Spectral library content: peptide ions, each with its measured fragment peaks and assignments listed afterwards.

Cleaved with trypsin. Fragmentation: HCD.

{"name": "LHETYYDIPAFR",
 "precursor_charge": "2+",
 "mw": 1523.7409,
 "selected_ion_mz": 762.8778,
 "peaks": [[110.0716,100,"H immonium"],[112.0872,7,"R-17 immonium"],[115.0868,8],[120.0810,22,"F immonium"],[127.0866,5],[129.1023,24],[130.0322,10],[130.0865,5],[136.0757,51,"Y immonium"],[138.0661,5],[141.1023,5,"internal PA-28"],[147.0586,16],[147.1124,8],[155.0818,7],[158.0926,9,"y1-17"],[166.0612,37],[169.0969,16,"internal PA"],[173.0918,14],[173.1287,6],[175.1190,30,"y1"],[178.1337,21],[181.0971,5],[190.0979,5],[190.1337,5],[199.1440,5],[201.0866,15],[201.1236,6],[218.1500,7],[221.1028,5],[223.1553,24,"a2"],[226.1186,14],[233.0923,5],[234.1237,34],[235.1221,4],[237.1227,7,"internal TY-28"],[239.0887,9],[239.1136,8,"internal HE-28"],[249.0979,8,"internal HE-18"],[251.1502,79,"b2"],[262.1543,5],[265.1181,5,"internal TY"],[267.1087,20,"internal HE"],[277.1188,6],[278.1129,5],[293.0949,5],[305.1598,9,"y2-17"],[310.1211,23],[316.1648,6,"internal PAF"],[340.1604,10],[349.1515,5],[362.1815,5,"b3-18"],[378.1823,10],[380.1933,15,"b3"],[442.1614,6,"internal YYD"],[473.2510,15,"y4-17"],[490.2788,18,"y4"],[503.2226,5],[541.2448,9],[603.3607,45,"y5"],[718.3854,4,"y6"],[881.4539,6,"y7"],[1044.5001,7,"y8"],[1145.5565,10,"y9"],[1274.6099,11,"y10"]]}
Estimated probability: 0.99

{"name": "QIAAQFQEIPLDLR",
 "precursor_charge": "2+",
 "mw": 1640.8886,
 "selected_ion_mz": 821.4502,
 "peaks": [[115.0870,7,"internal AA-28"],[116.0703,4],[120.0810,26,"F immonium"],[127.0868,12],[129.0659,19],[129.1024,20],[130.0864,5],[136.0758,20],[143.0814,5,"internal AA"],[147.1128,9],[155.0817,4],[157.1331,4,"internal IA-28"],[158.0924,7,"y1-17"],[159.0914,7],[169.1336,10],[175.1190,32,"y1"],[183.1490,5,"internal IP-28"],[185.0921,4],[185.1283,5,"internal IA"],[187.1441,4],[196.1445,22],[197.1286,23],[199.0711,4],[200.1031,7,"internal AQ"],[201.1230,5,"internal LD-28"],[211.1443,5,"internal IP"],[212.1029,7],[213.0864,4],[214.1550,36,"a2"],[215.1388,6],[216.0981,10],[224.1394,8,"b2-18"],[225.1228,5,"b2-17"],[228.1340,4],[229.1167,4,"internal LD"],[234.1448,6],[240.0976,11,"internal QE-18"],[241.0810,6],[242.1498,11,"b2"],[258.1078,5,"internal QE"],[268.1653,4],[271.1400,8,"internal AAQ"],[271.1758,5,"y2-17"],[276.1334,7,"internal QF"],[283.1428,5],[288.2028,100,"y2"],[295.1762,9,"b3-18"],[296.1597,16,"b3-17"],[313.1868,8,"b3"],[326.1735,9,"internal PLD"],[339.2034,4],[347.2280,5],[366.2147,5,"b4-18"],[367.1963,6,"b4-17"],[387.1664,4],[494.2759,4,"b5-18"],[596.3432,7,"y5-17"],[613.3675,22,"y5"],[726.4501,9,"y6"],[855.4917,6,"y7"],[983.5535,6,"y8"],[1130.6182,10,"y9"],[1329.7181,6,"y11"],[1400.7568,8,"y12"]]}
Estimated probability: 0.99